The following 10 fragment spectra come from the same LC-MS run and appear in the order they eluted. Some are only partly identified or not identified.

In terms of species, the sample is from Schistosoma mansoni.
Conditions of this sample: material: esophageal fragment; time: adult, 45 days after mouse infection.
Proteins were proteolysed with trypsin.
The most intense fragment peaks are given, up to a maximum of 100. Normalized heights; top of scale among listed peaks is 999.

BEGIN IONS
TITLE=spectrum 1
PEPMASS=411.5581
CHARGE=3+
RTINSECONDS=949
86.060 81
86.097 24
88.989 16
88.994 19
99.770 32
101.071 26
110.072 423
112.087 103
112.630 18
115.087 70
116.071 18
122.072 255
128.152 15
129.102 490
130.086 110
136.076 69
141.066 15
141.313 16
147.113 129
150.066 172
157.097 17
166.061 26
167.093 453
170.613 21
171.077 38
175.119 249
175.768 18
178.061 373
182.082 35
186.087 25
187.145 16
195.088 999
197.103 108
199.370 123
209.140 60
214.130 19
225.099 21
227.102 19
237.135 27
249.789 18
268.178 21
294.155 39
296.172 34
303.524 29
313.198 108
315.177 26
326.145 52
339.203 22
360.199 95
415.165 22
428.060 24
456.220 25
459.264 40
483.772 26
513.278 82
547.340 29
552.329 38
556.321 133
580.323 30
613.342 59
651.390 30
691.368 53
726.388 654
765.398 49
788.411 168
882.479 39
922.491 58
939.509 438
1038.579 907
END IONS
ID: GHVGRP[Oxidation]GPVGQR, 75%
Neutral mass: 1231.652 Da
Peaks accounted for: 101.071 [immonium Q]; 110.072 [immonium H]; 112.087 [immonium R-NH3]; 129.102 [internal VG-CO]; 157.097 [internal VG]; 167.093 [a2]; 171.077 [internal P[Oxidation]G]; 175.119 [y1]; 186.087 [internal GQ]; 195.088 [b2]; 209.140 [internal HV-CO]; 214.130 [internal GR]; 237.135 [internal HV]; 294.155 [b3]; 313.198 [internal VGR]; 360.199 [y3]; 459.264 [y4]; 556.321 [y5]; 613.342 [y6]; 726.388 [y7]; 882.479 [y8]; 922.491 [y9-NH3]; 939.509 [y9]; 1038.579 [y10]

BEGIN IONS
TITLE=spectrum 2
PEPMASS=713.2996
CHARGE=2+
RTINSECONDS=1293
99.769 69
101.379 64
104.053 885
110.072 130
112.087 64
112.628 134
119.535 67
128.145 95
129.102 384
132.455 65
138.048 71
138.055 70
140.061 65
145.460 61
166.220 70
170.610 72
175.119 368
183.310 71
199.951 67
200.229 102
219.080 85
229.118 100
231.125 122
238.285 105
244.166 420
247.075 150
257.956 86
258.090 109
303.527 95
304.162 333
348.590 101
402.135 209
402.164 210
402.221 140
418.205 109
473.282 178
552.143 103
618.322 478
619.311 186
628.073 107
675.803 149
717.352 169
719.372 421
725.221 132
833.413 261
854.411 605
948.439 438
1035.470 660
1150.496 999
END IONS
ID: GSMDSN[Deamidated]NTTVNER, 98%
Chemical formula: C53H88N18O26S | Monoisotopic mass: 1424.5838 Da | Bonds covered: 9 of 12 | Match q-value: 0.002 | Neutral mass: 1424.585 Da | Residues the ladder does not order: G1-M3, T9-V10
Peaks accounted for: 104.053 [immonium M]; 112.087 [immonium R-NH3]; 175.119 [y1]; 219.080 [internal SM]; 247.075 [internal MD]; 258.090 [b3-H2O]; 304.162 [y2]; 418.205 [y3]; 618.322 [y5]; 719.372 [y6]; 833.413 [y7]; 948.439 [y8]; 1035.470 [y9]; 1150.496 [y10]

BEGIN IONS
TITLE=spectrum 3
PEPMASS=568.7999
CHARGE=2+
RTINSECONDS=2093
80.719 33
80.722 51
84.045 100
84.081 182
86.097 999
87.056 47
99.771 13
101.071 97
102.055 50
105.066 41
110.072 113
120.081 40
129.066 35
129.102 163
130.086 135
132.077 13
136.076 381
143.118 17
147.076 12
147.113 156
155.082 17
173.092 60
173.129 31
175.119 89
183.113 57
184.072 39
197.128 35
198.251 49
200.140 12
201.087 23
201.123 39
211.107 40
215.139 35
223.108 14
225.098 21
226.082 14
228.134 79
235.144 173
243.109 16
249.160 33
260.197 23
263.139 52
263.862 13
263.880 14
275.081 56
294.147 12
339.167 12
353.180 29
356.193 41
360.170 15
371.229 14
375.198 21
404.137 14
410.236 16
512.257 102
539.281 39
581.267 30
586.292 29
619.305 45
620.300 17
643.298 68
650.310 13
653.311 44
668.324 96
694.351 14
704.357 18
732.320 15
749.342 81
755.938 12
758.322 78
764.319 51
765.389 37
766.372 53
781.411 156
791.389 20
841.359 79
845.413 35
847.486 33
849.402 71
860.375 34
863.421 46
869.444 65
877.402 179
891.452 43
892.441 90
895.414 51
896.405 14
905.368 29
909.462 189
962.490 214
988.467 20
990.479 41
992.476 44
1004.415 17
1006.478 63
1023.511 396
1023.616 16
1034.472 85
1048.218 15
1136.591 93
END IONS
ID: INQLEEQLK plus a sodium ion in place of a proton (+21.982 Da), site not determined, 90%
Neutral mass: 1135.585 Da
Peaks accounted for: 84.045 [immonium E-H2O]; 84.081 [immonium K-NH3]; 86.097 [immonium L/I]; 87.056 [immonium N]; 101.071 [immonium Q]; 102.055 [immonium E]; 129.102 [y1-H2O]; 130.086 [y1-NH3]; 147.113 [y1]; 200.140 [a2]; 211.107 [b2-NH3]; 228.134 [b2]; 243.109 [internal NQ]; 260.197 [y2]; 339.167 [b3-NH3]; 356.193 [b3]; 371.229 [y3-NH3]; 512.257 [y8^2]; 539.281 [y4]; 650.310 [y5-H2O]; 668.324 [y5]; 732.320 [b6-NH3]; 749.342 [b6]; 781.411 [y6]; 849.402 [a7]; 860.375 [b7-NH3]; 877.402 [b7]; 891.452 [y7-H2O]; 892.441 [y7-NH3]; 909.462 [y7]; 962.490 [a8]; 990.479 [b8]; 1006.478 [y8-NH3]; 1023.511 [y8]; 1136.591 [parent]

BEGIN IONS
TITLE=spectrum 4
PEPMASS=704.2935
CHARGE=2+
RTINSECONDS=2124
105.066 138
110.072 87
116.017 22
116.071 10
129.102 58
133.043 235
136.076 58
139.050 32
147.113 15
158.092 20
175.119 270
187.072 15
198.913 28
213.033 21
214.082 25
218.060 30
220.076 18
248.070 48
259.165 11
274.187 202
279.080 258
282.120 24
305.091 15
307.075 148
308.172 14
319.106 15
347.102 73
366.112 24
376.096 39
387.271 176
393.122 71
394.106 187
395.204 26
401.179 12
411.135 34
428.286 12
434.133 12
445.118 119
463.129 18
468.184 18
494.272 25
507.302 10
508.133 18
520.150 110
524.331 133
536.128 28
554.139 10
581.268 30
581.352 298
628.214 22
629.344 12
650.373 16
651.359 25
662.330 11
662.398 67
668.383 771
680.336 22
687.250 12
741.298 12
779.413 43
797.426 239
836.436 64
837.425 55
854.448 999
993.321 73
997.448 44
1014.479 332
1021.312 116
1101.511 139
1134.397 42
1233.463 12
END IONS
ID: C[Pyro-carbamidomethyl]YSC[Carbamidomethyl]GESGHIVR, 75%
Neutral mass: 1406.572 Da
Peaks accounted for: 110.072 [immonium H]; 116.017 [a1]; 133.043 [immonium C(cam)]; 136.076 [immonium Y]; 158.092 [y1-NH3]; 175.119 [y1]; 187.072 [internal GE]; 218.060 [internal C[Carbamidomethyl]G]; 220.076 [internal SC[Carbamidomethyl]-CO]; 248.070 [internal SC[Carbamidomethyl]]; 274.187 [y2]; 279.080 [a2]; 282.120 [internal SGH]; 305.091 [internal SC[Carbamidomethyl]G]; 307.075 [b2]; 308.172 [internal GHI]; 347.102 [internal C[Carbamidomethyl]GE]; 366.112 [a3]; 376.096 [b3-H2O]; 387.271 [y3]; 393.122 [internal YSC[Carbamidomethyl]-H2O]; 394.106 [b3]; 395.204 [internal SGHI]; 411.135 [internal YSC[Carbamidomethyl]]; 434.133 [internal SC[Carbamidomethyl]GE]; 507.302 [y4-NH3]; 524.331 [y4]; 536.128 [b4-H2O]; 554.139 [b4]; 581.352 [y5]; 650.373 [y6-H2O]; 651.359 [y6-NH3]; 668.383 [y6]; 779.413 [y7-H2O]; 797.426 [y7]; 836.436 [y8-H2O]; 837.425 [y8-NH3]; 854.448 [y8]; 993.321 [a9]; 997.448 [y9-NH3]; 1014.479 [y9]; 1021.312 [b9]; 1101.511 [y10]; 1134.397 [b10]; 1233.463 [b11]

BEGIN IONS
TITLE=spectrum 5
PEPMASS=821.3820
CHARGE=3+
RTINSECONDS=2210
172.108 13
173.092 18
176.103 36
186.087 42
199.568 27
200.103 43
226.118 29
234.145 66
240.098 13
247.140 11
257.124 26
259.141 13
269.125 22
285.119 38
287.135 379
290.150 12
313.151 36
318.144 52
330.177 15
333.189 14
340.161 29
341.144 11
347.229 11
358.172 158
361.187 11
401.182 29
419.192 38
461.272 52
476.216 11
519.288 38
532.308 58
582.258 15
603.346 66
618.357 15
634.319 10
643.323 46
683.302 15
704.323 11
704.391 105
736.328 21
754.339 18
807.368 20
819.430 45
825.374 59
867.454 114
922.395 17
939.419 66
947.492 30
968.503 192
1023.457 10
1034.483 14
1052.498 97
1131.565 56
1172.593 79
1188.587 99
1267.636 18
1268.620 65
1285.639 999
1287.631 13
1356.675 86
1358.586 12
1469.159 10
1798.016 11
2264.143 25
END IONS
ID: HPQMIDSSGSYSPQQNSVSVSAR, 90%
Chemical formula: C101H160N32O38S | Monoisotopic mass: 2461.1292 Da | Bonds covered: 6 of 22 | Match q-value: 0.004 | Neutral mass: 2461.124 Da | Residues the ladder does not order: H1-S12, P13-Q14, N16-S17, S19-V20, S21-R23
Peaks accounted for: 333.189 [y3]; 519.288 [y5]; 618.357 [y6]; 704.323 [b6-H2O]; 819.430 [y8]; 947.492 [y9]; 1172.593 [y11]

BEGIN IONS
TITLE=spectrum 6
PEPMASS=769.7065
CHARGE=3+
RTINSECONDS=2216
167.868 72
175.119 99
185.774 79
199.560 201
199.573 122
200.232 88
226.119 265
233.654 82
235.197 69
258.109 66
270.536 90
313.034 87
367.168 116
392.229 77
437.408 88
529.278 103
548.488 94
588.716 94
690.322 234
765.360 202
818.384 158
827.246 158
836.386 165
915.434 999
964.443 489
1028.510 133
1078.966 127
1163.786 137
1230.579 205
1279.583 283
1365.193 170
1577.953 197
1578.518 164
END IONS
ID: IHPQDSSAQLSDLPQTANC[Carbamidomethyl]PK, 90%
Chemical formula: C96H155N29O35S | Monoisotopic mass: 2306.0961 Da | Bonds covered: 8 of 20 | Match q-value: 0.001 | Neutral mass: 2306.098 Da | Residues the ladder does not order: I1-S7, S11-D12, T16-K21
Peaks accounted for: 226.119 [internal PQ]; 690.322 [y6]; 765.360 [b7]; 818.384 [y7]; 836.386 [b8]; 915.434 [y8]; 964.443 [b9]; 1028.510 [y9]; 1230.579 [y11]; 1279.583 [b12]

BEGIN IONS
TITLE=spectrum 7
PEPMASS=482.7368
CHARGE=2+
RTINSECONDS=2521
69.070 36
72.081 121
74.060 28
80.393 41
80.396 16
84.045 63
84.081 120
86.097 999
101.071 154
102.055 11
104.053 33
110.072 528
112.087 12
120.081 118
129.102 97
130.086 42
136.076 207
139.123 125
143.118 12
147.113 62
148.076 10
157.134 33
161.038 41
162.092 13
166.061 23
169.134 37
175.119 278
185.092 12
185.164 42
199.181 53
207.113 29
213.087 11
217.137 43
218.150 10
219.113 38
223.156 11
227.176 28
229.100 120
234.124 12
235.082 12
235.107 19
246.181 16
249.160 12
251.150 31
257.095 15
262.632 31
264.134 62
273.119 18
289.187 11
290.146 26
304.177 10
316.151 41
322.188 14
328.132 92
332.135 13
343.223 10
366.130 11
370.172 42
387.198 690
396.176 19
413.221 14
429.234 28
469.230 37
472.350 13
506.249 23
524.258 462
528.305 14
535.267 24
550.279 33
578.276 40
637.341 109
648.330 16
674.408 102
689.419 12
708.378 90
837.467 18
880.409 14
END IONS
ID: C[Pyro-carbamidomethyl]IAIHPDR, 75%
Neutral mass: 963.459 Da
Peaks accounted for: 86.097 [immonium L/I]; 110.072 [immonium H]; 112.087 [immonium R-NH3]; 175.119 [y1]; 185.092 [internal PD-CO]; 213.087 [internal PD]; 223.156 [internal IH-CO]; 229.100 [a2]; 251.150 [internal IH]; 257.095 [b2]; 262.632 [y4^2]; 273.119 [y2-NH3]; 290.146 [y2]; 322.188 [internal AIH]; 328.132 [b3]; 370.172 [y3-NH3]; 387.198 [y3]; 506.249 [y4-H2O]; 524.258 [y4]; 550.279 [a5]; 578.276 [b5]; 637.341 [y5]; 708.378 [y6]

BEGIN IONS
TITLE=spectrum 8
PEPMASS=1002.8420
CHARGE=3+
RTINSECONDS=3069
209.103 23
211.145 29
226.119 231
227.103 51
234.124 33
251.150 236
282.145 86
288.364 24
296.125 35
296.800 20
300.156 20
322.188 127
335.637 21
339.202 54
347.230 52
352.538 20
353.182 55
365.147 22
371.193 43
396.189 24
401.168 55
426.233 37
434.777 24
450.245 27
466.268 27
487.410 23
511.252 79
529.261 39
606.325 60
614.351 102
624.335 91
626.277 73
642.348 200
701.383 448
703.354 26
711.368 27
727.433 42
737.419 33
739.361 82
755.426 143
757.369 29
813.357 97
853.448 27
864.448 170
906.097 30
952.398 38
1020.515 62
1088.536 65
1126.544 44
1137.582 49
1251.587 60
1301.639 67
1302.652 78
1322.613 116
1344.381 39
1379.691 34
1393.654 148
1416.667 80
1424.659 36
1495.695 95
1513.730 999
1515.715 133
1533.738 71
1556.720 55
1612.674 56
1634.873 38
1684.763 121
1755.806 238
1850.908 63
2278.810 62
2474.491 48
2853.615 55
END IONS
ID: IPTTASALPESSPQLPN[Deamidated]NVSHYPQESLK, 75%; or IPTTASALPESSPQLPNN[Deamidated]VSHYPQESLK, 15%
The fragments leave the site open.
Neutral mass: 3005.504 Da
Peaks accounted for, taking the likeliest candidate: 211.145 [b2]; 226.119 [internal PQ]; 227.103 [internal PE]; 282.145 [internal PTT-H2O]; 300.156 [internal PTT]; 339.202 [internal PQL]; 347.230 [y3]; 371.193 [internal PTTA]; 401.168 [internal PESS]; 426.233 [internal SPQL]; 466.268 [b5-H2O]; 529.261 [internal PTTASA]; 614.351 [a7]; 624.335 [b7-H2O]; 626.277 [internal PESSPQ]; 642.348 [b7]; 701.383 [y6]; 727.433 [a8]; 737.419 [b8-H2O]; 755.426 [b8]; 757.369 [y13^2]; 864.448 [y7]; 1088.536 [y9]; 1126.544 [y20^2]; 1137.582 [b12-H2O]; 1301.639 [y11]; 1302.652 [y11 13C]; 1416.667 [y12]; 1513.730 [y13]

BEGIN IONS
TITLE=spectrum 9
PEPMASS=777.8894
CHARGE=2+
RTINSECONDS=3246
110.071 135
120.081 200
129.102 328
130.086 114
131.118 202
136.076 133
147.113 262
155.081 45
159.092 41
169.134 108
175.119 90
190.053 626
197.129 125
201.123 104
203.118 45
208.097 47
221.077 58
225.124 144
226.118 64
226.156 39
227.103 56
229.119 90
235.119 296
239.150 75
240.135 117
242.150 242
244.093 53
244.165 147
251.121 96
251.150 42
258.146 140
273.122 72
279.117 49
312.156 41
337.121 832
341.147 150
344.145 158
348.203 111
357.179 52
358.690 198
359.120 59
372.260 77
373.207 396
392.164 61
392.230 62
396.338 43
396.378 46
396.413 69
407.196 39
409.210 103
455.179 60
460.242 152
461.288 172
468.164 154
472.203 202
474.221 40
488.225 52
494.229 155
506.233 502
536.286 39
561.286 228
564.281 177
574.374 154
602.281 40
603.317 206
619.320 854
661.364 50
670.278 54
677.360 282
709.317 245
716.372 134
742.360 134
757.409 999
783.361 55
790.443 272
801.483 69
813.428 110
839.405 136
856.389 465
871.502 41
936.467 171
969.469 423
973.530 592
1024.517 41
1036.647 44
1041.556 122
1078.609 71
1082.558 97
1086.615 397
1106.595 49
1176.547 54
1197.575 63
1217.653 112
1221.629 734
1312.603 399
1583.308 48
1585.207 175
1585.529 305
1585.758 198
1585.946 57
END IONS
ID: IQDDILFSQSMEK picked at isotope +1, 90%
Chemical formula: C67H108N16O24S | Monoisotopic mass: 1552.7443 Da | Bonds covered: 9 of 12 | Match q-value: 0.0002 | Neutral mass: 1553.764 Da (M+1 peak) | Residues the ladder does not order: I1-Q2, S8-Q9, M11-E12
Peaks accounted for: 120.081 [immonium F]; 129.102 [y1-H2O]; 130.086 [y1-NH3]; 147.113 [y1]; 225.124 [b2-NH3]; 242.150 [b2]; 258.146 [y2-H2O]; 357.179 [b3]; 407.196 [y3]; 455.179 [b4-NH3]; 472.203 [b4]; 494.229 [y4]; 709.317 [y6]; 856.389 [y7]; 969.469 [y8]; 1082.558 [y9]; 1197.575 [y10]; 1312.603 [y11]

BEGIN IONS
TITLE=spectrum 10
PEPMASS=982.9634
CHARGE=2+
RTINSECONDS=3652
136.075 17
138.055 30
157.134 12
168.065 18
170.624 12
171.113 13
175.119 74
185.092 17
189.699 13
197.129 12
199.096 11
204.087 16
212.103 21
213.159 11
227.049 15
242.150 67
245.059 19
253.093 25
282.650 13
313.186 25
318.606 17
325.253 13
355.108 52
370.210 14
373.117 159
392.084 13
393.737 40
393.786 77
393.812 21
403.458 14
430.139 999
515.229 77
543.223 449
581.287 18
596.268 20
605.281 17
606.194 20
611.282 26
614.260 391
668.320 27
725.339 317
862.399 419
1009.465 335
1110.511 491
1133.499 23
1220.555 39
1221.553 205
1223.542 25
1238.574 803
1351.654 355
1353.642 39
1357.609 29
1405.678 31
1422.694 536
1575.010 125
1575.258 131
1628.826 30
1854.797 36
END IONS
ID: C[Pyro-carbamidomethyl]TQGLAIQTFHGSC[Carbamidomethyl]FVR, 75%
Neutral mass: 1963.912 Da
Peaks accounted for: 171.113 [internal GL]; 175.119 [y1]; 227.049 [b2-H2O]; 242.150 [internal IQ]; 245.059 [b2]; 313.186 [internal AIQ]; 355.108 [b3-H2O]; 370.210 [internal QGLA]; 373.117 [b3]; 430.139 [b4]; 515.229 [a5]; 543.223 [b5]; 581.287 [y4]; 611.282 [y10-NH3^2]; 614.260 [b6]; 668.320 [y5]; 725.339 [y6]; 862.399 [y7]; 1009.465 [y8]; 1110.511 [y9]; 1220.555 [y10-H2O]; 1221.553 [y10-NH3]; 1223.542 [b11-NH3]; 1238.574 [y10]; 1351.654 [y11]; 1405.678 [y12-NH3]; 1422.694 [y12]